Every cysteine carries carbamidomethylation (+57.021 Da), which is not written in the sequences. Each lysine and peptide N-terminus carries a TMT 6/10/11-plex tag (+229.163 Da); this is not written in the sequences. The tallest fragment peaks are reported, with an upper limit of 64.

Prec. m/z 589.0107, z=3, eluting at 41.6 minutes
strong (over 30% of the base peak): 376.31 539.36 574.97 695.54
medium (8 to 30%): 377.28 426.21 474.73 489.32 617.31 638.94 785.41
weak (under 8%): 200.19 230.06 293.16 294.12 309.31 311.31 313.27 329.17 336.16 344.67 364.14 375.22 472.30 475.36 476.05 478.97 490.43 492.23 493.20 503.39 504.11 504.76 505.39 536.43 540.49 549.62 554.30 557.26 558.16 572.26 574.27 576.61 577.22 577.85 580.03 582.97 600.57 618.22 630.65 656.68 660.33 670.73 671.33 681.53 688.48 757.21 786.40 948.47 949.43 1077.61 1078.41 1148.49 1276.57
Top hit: EIIAEYEAQIK (prob. 99%)
Theoretical neutral mass: 1764.0075 Da
Cleavages seen: 8 of 10
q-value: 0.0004
Taxon: Homo sapiens
Measured neutral mass: 1764.010 Da
Residues the ladder does not order: E1-I2, A4-E5
Fragment ions:
- 695.54: b10 2+
- 376.31: y1
- 574.97: b8 2+
- 539.36: b7 2+
- 489.32: y2
- 638.94: b9 2+
- 785.41: b5
- 474.73: b6 2+
- 617.31: y3
- 377.28: y1 isotope
- 490.43: y2 isotope
- 688.48: y4
- 618.22: y3 isotope
- 786.40: b5 isotope
- 1077.61: b7
- 344.67: y4 2+
- 948.47: b6
- 293.16: b3 2+
- 309.31: y3 2+
- 1148.49: b8
- 472.30: b2
- 949.43: b6 isotope

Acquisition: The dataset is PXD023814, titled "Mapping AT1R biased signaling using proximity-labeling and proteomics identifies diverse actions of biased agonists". The specimen is from Homo sapiens. Doxycycline-induced AT1R-APEX cells, biotin-phenol/H2O2 labeling, TCA precipitation, streptavidin enrichment, LysC/trypsin on-bead digestion, SL-TMT labeling and pooling, Sep-Pak C18; Orbitrap Fusion / Fusion Lumos LC-MS/MS. Recorded for this sample: material: cells (streptavidin-enriched proximity-labeled proteins); genotype: doxycycline-inducible AT1R-APEX overexpression; extract: biotin-streptavidin enrichment; method: TMT multiplexed labeling, Orbitrap. Protein cleavage by trypsin. The peptide ions were fragmented by CID. MS2 resolution: low (0.5 m/z tolerance).